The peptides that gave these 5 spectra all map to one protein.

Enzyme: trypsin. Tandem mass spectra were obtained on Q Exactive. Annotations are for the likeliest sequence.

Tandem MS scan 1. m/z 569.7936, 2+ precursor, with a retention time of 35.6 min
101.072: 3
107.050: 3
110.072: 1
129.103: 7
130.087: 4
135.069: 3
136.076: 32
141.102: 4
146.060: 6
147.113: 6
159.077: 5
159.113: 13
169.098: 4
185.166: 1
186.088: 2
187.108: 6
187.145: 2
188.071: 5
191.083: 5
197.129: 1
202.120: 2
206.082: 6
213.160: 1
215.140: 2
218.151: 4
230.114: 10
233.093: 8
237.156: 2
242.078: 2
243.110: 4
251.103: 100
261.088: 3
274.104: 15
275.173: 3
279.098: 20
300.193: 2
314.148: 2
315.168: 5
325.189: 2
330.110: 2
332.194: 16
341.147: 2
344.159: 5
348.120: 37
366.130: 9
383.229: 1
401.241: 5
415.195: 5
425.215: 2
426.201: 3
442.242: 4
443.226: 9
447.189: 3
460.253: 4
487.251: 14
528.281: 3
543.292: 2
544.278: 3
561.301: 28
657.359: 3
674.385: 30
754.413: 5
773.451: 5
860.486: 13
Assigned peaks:
- 147.113: y1 +K
- 218.151: y2 +A
- 332.194: y3 +N
- 460.253: y4 +Q
- 561.301: y5 +T
- 674.385: y6 +I
- 773.451: y7 +V
- 860.486: y8 +S
- 279.098: b2 +DY
- 366.130: b3 +S
- 129.103: y1-H2O
- 130.087: y1-NH3
- 315.168: y3-NH3
- 442.242: y4-H2O
- 443.226: y4-NH3
- 543.292: y5-H2O
- 544.278: y5-NH3
- 657.359: y6-NH3
- 261.088: b2-H2O
- 348.120: b3-H2O
- 447.189: b4-H2O
- 251.103: a2
- 159.113: int(SV-CO)
- 169.098: int(SV-H2O)
- 185.166: int(VI-CO)
- 186.088: int(NA)
- 187.108: int(SV)
- 187.145: int(IT-CO)
- 197.129: int(IT-H2O)
- 202.120: int(TQ-CO)
- 213.160: int(VI)
- 215.140: int(IT)
- 230.114: int(TQ)
- 243.110: int(QN)
- 300.193: int(SVI)
- 314.148: int(QNA)
- 344.159: int(TQN)
- 401.241: int(SVIT)
- 415.195: int(TQNA)
- 101.072: imm Q
- 136.076: imm Y
Candidate sequences:
  DYSVITQNAK	99%

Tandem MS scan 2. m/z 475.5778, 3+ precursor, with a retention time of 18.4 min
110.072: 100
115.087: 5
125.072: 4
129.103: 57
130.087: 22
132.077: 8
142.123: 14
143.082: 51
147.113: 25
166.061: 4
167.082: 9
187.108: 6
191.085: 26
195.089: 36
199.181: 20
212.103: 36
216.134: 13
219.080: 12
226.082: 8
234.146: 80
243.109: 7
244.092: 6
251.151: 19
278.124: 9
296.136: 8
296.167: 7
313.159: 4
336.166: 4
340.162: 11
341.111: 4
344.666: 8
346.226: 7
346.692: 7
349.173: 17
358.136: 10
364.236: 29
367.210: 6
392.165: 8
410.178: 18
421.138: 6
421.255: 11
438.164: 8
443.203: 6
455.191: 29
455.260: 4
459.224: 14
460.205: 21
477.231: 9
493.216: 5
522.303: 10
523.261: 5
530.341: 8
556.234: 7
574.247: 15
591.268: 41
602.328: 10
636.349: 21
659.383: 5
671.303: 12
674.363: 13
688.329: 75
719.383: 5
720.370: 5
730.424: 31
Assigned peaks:
- 147.113: y1 +K
- 234.146: y2 +S
- 349.173: y3 +D
- 477.231: y4 +Q
- 591.268: y5 +N
- 688.329: y6 +P
- 344.666: y6^2+
- 364.236: b3 +LLH
- 421.255: b4 +G
- 522.303: b5 +T
- 636.349: b6 +N
- 129.103: y1-H2O
- 130.087: y1-NH3
- 216.134: y2-H2O
- 459.224: y4-H2O
- 460.205: y4-NH3
- 574.247: y5-NH3
- 671.303: y6-NH3
- 443.203: y8-H2O^2+
- 346.226: b3-H2O
- 719.383: b7-H2O
- 720.370: b7-NH3
- 199.181: a2
- 195.089: int(HG)
- 212.103: int(PN)
- 243.109: int(NQ)
- 244.092: int(QD)
- 251.151: int(LH)
- 278.124: int(HGT-H2O)
- 296.136: int(HGT)
- 340.162: int(PNQ)
- 358.136: int(NQD)
- 410.178: int(HGTN)
- 455.191: int(PNQD)
- 110.072: imm H
Candidate sequences:
  LLHGTNTPNQDSK	99%

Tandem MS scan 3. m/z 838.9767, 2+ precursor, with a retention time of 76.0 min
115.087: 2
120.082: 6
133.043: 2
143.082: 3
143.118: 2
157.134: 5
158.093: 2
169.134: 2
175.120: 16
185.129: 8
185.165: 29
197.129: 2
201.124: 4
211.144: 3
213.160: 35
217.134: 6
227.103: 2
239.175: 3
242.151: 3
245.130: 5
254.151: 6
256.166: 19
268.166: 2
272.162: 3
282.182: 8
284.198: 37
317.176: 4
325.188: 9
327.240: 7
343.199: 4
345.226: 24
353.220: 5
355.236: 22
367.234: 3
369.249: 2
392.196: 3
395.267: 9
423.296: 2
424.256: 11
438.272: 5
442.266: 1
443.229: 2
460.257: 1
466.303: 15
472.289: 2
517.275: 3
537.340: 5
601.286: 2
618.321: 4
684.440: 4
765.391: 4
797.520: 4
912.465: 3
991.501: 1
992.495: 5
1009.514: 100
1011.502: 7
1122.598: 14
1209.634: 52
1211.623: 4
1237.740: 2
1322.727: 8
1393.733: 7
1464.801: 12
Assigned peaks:
- 175.120: y1 +R
- 345.226: y3 +AV
- 460.257: y4 +D
- 517.275: y5 +G
- 618.321: y6 +T
- 765.391: y7 +F
- 912.465: y8 +F
- 1009.514: y9 +P
- 1122.598: y10 +L
- 1209.634: y11 +S
- 1322.727: y12 +I
- 1464.801: y14 +AA
- 213.160: b2 +VI
- 284.198: b3 +A
- 355.236: b4 +A
- 158.093: y1-NH3
- 443.229: y4-NH3
- 991.501: y9-H2O
- 992.495: y9-NH3
- 537.340: b6-H2O
- 185.165: a2
- 327.240: a4
- 115.087: int(AA-CO)
- 143.082: int(AA)
- 157.134: int(IA-CO)
- 185.129: int(IA)
- 201.124: int(IS)
- 211.144: int(LP)
- 217.134: int(PF-CO)
- 245.130: int(PF)
- 254.151: int(AIS-H2O)
- 256.166: int(IAA)
- 272.162: int(AIS)
- 343.199: int(AAIS)
- 369.249: int(IAAI)
- 392.196: int(PFF)
- 120.082: imm F
Candidate sequences:
  VIAAISLPFFTGDAVR	99%

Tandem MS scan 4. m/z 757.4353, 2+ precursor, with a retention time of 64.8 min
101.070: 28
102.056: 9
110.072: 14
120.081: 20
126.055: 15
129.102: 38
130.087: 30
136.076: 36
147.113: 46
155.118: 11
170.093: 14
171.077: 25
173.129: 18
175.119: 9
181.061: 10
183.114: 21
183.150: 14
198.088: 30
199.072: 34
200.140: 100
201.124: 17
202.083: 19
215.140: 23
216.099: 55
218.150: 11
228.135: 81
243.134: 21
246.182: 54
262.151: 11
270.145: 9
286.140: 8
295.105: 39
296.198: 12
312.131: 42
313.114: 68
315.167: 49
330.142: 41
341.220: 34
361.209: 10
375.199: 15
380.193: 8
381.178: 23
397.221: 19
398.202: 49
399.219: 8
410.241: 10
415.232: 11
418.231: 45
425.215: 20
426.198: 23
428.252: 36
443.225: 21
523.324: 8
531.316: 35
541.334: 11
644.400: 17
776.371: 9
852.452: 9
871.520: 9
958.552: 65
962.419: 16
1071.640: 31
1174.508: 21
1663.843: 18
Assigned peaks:
- 147.113: y1 +K
- 246.182: y2 +V
- 361.209: y3 +D
- 418.231: y4 +G
- 531.316: y5 +L
- 644.400: y6 +L
- 871.520: y8 +IN
- 958.552: y9 +S
- 1071.640: y10 +I
- 216.099: b2 +QS
- 330.142: b3 +N
- 443.225: b4 +I
- 129.102: y1-H2O
- 130.087: y1-NH3
- 198.088: b2-H2O
- 199.072: b2-NH3
- 312.131: b3-H2O
- 313.114: b3-NH3
- 425.215: b4-H2O
- 426.198: b4-NH3
- 852.452: b8-H2O
- 101.070: a1
- 415.232: a4
- 173.129: int(IS-CO)
- 183.114: int(IS-H2O)
- 200.140: int(NI-CO)
- 201.124: int(IS)
- 202.083: int(SN)
- 228.135: int(NI)
- 286.140: int(LGD)
- 315.167: int(SNI)
- 341.220: int(NII)
- 428.252: int(SNII)
Candidate sequences:
  QSNIISINLLGDVK	99%

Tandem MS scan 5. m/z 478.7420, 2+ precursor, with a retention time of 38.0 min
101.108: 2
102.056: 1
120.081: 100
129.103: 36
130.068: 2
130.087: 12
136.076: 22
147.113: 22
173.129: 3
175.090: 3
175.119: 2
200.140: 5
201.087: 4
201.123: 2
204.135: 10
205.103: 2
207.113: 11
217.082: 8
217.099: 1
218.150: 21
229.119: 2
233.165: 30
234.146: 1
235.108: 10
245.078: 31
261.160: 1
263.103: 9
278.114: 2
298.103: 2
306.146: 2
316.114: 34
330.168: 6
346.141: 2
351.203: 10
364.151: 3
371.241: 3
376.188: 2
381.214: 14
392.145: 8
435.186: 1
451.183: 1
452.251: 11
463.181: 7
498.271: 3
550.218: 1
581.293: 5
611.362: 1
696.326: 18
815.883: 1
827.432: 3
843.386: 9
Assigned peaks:
- 147.113: y1 +K
- 218.150: y2 +A
- 381.214: y3 +Y
- 452.251: y4 +A
- 581.293: y5 +E
- 696.326: y6 +D
- 843.386: y7 +F
- 261.160: b2 +LF
- 376.188: b3 +D
- 129.103: y1-H2O
- 130.087: y1-NH3
- 200.140: y2-H2O
- 201.123: y2-NH3
- 233.165: a2
- 201.087: int(EA)
- 207.113: int(AY-CO)
- 217.082: int(DE-CO)
- 235.108: int(AY)
- 245.078: int(DE)
- 263.103: int(FD)
- 298.103: int(DEA-H2O)
- 306.146: int(AYA)
- 316.114: int(DEA)
- 346.141: int(EAY-H2O)
- 364.151: int(EAY)
- 392.145: int(FDE)
- 435.186: int(EAYA)
- 463.181: int(FDEA)
- 101.108: imm K
- 102.056: imm E
- 120.081: imm F
- 136.076: imm Y
Candidate sequences:
  LFDEAYAK	99%

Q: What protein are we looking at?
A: ribose-phosphate diphosphokinase (prs, A0A0B7GTB7, Treponema phagedenis).

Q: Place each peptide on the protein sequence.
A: DYSVITQNAK (272-281), QSNIISINLLGDVK (282-295), VIAAISLPFFTGDAVR (327-342), LFDEAYAK (343-350), LLHGTNTPNQDSK (408-420).

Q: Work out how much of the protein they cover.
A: 14%, that is 61 of 426 residues.